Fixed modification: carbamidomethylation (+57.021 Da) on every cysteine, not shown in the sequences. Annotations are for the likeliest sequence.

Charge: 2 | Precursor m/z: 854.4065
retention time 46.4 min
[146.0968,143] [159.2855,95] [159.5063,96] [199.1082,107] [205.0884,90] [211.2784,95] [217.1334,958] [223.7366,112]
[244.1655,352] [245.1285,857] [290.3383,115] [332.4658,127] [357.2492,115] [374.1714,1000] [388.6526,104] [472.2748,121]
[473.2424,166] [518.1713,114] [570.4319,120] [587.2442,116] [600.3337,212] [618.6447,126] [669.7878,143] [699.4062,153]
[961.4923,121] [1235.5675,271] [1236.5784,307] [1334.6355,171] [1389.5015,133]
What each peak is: 146.0968 [a1] | 217.1334 [a2] | 244.1655 [y2] | 245.1285 [b2] | 357.2492 [y3] | 374.1714 [b3] | 472.2748 [y4] | 473.2424 [b4] | 600.3337 [y6] | 699.4062 [y7] | 961.4923 [y9] | 1235.5675 [y11] | 1236.5784 [y11 M+1] | 1334.6355 [y12]
Hits:
1. (+26)-FAEVCNDFVGADLPK, 0.85
Modifications: an acetaldehyde adduct on the N-terminus | Error: +0.6 ppm | Source protein: Glucosamine-6-phosphate deaminase (nagB, A5FB65) | Protein's organism: Flavobacterium johnsoniae

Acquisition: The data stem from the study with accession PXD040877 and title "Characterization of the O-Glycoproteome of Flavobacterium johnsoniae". The sample analysed here came from Flavobacterium johnsoniae UW101. Experimental condition: strain: UW101; extract: SDS-PAGE gel bands, trypsin digest. The proteins had been digested by trypsin. Analysis was carried out on Orbitrap Fusion Lumos.